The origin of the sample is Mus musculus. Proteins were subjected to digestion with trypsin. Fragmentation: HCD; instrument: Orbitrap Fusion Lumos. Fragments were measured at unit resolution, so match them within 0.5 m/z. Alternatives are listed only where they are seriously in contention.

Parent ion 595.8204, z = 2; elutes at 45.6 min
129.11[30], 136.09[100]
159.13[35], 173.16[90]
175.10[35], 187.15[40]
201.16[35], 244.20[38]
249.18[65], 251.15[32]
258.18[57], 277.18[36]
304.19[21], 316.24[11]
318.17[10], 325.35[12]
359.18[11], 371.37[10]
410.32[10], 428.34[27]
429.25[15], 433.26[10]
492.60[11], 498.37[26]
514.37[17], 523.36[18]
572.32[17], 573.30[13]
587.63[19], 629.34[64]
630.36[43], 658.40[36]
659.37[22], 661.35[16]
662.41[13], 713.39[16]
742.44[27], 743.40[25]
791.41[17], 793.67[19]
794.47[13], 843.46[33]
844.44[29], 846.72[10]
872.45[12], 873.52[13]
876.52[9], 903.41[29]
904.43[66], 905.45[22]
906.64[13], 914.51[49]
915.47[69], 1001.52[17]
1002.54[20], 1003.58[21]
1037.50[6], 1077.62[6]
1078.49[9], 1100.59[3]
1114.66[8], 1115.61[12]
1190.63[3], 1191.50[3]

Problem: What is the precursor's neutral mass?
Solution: From (m/z − 1.00728) × 2 we get 1189.626 Da.

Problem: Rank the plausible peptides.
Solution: LYATLGPNWR
How sure: very high, 99%

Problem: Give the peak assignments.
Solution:
136.09  immonium Y
159.13  immonium W
175.10  y1
249.18  a2
277.18  b2
572.32  y4
629.34  y5
742.44  y6
843.46  y7
914.51  y8
1077.62  y9

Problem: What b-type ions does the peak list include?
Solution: b2.

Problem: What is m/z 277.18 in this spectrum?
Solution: Peak m/z 277.18 -> b2: the first 2 residues (LY), charge 1+.

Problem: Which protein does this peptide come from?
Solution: Ras-specific guanine nucleotide-releasing factor RalGPS1 (Ralgps1, A2AR50), residues 420 to 429.